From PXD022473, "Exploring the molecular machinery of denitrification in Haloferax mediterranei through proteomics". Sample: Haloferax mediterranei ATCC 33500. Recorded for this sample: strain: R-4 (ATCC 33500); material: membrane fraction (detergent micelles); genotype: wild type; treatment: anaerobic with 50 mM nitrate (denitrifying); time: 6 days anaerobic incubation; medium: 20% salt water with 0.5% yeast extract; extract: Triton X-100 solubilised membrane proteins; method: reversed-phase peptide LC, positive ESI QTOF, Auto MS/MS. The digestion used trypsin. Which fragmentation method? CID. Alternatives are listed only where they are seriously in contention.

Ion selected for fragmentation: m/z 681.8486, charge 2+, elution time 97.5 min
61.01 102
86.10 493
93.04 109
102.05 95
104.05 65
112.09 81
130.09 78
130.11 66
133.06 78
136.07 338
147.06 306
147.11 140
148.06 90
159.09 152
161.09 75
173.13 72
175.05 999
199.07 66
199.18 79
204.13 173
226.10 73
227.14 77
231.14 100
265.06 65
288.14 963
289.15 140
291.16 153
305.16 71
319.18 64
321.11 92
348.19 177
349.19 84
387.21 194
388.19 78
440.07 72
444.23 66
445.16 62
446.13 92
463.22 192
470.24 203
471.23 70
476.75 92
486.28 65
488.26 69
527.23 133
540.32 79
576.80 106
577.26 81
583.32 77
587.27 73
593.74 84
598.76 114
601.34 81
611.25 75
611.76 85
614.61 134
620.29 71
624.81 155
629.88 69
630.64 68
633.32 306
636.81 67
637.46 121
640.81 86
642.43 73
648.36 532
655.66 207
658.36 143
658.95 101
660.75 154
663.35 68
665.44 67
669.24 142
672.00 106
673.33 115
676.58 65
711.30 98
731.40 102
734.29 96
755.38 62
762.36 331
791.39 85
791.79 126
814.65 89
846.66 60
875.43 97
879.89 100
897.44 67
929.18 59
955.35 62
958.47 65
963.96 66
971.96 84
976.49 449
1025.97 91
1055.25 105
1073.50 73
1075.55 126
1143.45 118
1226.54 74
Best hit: [Carbamyl]-MLVTLEGLDGSGK
Confidence: 90%
Chemical formula: C57H99N15O21S
Theoretical neutral mass: 1361.6861 Da
Mass error: -2.5 ppm
Bonds covered: 11 of 12
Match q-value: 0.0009
Peaks accounted for: {"175.05": "b1+", "288.14": "b2+", "86.10": "imm(L/I)", "976.49": "y10+", "762.36": "y8+", "147.06": "a1+", "633.32": "y7+", "470.24": "b4-H2O+", "387.21": "b3+", "463.22": "y5+", "348.19": "y4+", "204.13": "y2+", "291.16": "y3+", "147.11": "y1+", "1075.55": "y11+", "673.33": "p-NH3++", "875.43": "y9+", "102.05": "imm(E)", "601.34": "b5+", "130.09": "y1-NH3+", "583.32": "b5-H2O+", "488.26": "b4+", "104.05": "imm(M)", "958.47": "y10-H2O+"}